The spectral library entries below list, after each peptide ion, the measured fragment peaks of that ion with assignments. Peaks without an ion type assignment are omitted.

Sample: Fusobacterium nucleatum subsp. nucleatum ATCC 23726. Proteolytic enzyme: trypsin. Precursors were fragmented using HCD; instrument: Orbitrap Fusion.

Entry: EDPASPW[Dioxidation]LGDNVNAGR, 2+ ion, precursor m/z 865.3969
- 141.102=11.07 [int(PA-CO)]
- 159.077=1.86 [int(AS)]
- 169.097=23.35 [int(PA)]
- 175.119=5.07 [y1]
- 185.092=2.45 [int(SP)]
- 213.087=2.19 [int(DP)]
- 217.083=2.37 [a2]
- 227.067=3.64 [b2-H2O]
- 232.140=5.42 [y2]
- 238.119=12.63 [int(PAS-H2O)]
- 245.077=10.85 [b2]
- 256.129=31.49 [int(PAS)]
- 284.124=4.76 [int(DPA)]
- 288.135=3.87 [int(PW[Dioxidation]-CO)]
- 303.177=5.50 [y3]
- 316.130=15.26 [int(PW[Dioxidation])]
- 324.120=22.31 [b3-H2O]
- 342.131=6.92 [b3]
- 395.157=6.51 [b4-H2O]
- 400.194=3.82 [y4-NH3]
- 403.158=5.73 [int(SPW[Dioxidation])]
- 413.166=6.35 [b4]
- 417.221=10.96 [y4]
- 429.213=5.88 [int(PW[Dioxidation]L)]
- 482.193=5.36 [b5-H2O]
- 500.201=8.33 [b5]
- 571.255=2.64 [int(PASPW[Dioxidation])]
- 601.259=2.94 [int(PW[Dioxidation]LGD)]
- 607.285=1.69 [y11-NH3++]
- 613.297=3.30 [y6-NH3]
- 615.798=19.32 [y11++]
- 630.333=32.13 [y6]
- 650.303=3.38 [y12-H2O++]
- 659.315=5.49 [y12++]
- 715.304=1.91 [int(PW[Dioxidation]LGDN)]
- 728.334=1.65 [y7-NH3]
- 734.357=2.02 [y14-H2O++]
- 734.847=1.53 [y14-NH3++]
- 743.357=3.79 [y14++]
- 745.357=7.32 [y7]
- 785.341=3.38 [y8-NH3]
- 802.379=51.71 [y8]
- 856.384=1.52 [parent-H2O++]
- 915.463=25.22 [y9]
- 1116.505=24.16 [y10-NH3]
- 1133.528=8.23 [y10]
- 1212.560=2.14 [y11-H2O]
- 1213.560=4.47 [y11-NH3]
- 1230.578=100.00 [y11]
- 1317.611=30.98 [y12]
- 1388.646=7.95 [y13]
- 1485.703=3.34 [y14]
Posterior probability: 90%